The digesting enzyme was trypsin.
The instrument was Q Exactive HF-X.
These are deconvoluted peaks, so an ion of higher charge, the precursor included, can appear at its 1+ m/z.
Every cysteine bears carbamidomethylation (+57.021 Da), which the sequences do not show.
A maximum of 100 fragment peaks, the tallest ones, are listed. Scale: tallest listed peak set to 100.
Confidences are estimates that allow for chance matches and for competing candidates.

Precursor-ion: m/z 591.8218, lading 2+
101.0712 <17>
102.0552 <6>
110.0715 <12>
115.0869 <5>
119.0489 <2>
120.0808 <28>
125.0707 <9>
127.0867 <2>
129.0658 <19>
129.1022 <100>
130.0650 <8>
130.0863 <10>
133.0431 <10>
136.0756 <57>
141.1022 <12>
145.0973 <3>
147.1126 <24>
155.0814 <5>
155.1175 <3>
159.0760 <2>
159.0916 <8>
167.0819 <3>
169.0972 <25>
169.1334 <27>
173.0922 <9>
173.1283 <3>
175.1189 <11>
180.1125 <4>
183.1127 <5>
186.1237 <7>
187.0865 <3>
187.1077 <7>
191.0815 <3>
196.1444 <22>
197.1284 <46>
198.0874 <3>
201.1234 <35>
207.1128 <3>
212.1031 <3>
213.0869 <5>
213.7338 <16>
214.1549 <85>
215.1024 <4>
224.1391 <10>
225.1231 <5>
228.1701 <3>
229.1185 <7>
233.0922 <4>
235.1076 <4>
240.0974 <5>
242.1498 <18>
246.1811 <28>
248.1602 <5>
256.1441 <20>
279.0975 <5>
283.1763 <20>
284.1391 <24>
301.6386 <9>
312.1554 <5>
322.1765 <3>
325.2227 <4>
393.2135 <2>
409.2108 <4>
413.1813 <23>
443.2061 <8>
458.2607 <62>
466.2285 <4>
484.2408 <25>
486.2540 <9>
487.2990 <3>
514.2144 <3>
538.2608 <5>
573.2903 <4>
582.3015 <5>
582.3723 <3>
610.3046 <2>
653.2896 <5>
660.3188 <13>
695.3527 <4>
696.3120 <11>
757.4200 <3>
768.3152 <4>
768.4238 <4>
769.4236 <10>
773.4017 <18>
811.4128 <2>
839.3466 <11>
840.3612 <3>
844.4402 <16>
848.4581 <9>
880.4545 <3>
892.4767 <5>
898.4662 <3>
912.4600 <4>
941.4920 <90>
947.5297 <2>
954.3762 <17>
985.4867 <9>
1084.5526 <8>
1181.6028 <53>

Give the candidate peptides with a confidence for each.
QIPAISDPDVK
How sure: firm
Other possibilities: none found

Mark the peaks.
147.1126 [y1] | 246.1811 [y2] | 458.2607 [y4] | 573.2903 [y5] | 660.3188 [y6] | 773.4017 [y7] | 844.4402 [y8] | 941.4920 [y9] | 242.1498 [b2] | 129.1022 [y1-H2O] | 130.0863 [y1-NH3] | 228.1701 [y2-H2O] | 224.1391 [b2-H2O] | 225.1231 [b2-NH3] | 322.1765 [b3-NH3] | 393.2135 [b4-NH3] | 101.0712 [a1] | 214.1549 [a2] | 312.1554 [int(PDV)] | 484.2408 [int(PAISD)]

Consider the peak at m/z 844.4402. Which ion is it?
That's y8 at m/z 844.4402, in other words the last 8 residues (AISDPDVK), charge 1+.

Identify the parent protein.
Extracellular matrix protein 2 (ecm2.1.L, A0A8J1MY11), residues 371 to 381; it is shared, with other genes numbering 1.